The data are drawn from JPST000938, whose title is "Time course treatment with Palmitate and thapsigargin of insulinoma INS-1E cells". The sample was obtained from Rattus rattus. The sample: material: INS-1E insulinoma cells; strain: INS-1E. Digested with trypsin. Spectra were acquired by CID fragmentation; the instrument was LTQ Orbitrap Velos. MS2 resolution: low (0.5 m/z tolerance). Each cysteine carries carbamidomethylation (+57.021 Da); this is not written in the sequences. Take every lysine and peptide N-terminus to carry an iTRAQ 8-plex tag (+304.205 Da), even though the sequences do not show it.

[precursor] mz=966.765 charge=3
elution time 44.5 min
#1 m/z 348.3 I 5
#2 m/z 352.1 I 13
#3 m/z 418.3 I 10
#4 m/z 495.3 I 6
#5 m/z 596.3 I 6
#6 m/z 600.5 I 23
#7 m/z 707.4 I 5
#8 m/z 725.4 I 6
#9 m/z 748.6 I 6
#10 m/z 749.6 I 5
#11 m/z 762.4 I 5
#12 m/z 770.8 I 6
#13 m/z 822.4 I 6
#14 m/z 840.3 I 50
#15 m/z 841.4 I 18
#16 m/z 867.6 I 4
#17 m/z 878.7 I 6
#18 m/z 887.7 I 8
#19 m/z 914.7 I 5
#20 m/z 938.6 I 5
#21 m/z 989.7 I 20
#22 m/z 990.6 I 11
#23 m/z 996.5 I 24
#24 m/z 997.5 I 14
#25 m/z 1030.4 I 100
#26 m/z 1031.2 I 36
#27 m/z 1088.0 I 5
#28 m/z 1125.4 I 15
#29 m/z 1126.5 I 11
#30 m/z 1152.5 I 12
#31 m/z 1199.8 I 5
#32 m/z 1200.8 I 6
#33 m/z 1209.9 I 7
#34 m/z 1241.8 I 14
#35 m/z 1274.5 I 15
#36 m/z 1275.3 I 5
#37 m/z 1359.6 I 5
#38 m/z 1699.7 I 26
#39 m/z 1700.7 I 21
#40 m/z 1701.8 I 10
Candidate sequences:
  LGNREDPLPQDSFEGVDEDEW(diox)D - 0.85
Calculated monoisotopic mass: 2897.2782 Da | Matched intensity: 81% | Cleavages seen: 11 of 21 | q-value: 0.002 | Protein match: Coronin-7 (Coro7, O35828) | Observed mass: 2897.273 Da
Ions assigned: y2 (352.1), b1 (418.3), b6^2 (495.3), y4 (596.3), b8^2 (600.5), y5-H2O (707.4), y5 (725.4), b11^2 (770.8), y6-H2O (822.4), y6 (840.3), y6 iso1 (841.4), b13-H2O^2 (878.7), b13^2 (887.7), b6 (989.7), b6 iso1 (990.6), y8 (996.5), y8 iso1 (997.5), b16^2 (1030.4), y9 (1125.4), y9 iso1 (1126.5), b18^2 (1152.5), b8 (1199.8), b19-H2O^2 (1200.8), b19^2 (1209.9), b20^2 (1274.5), y11 (1359.6), y14 (1699.7), y14 iso1 (1700.7)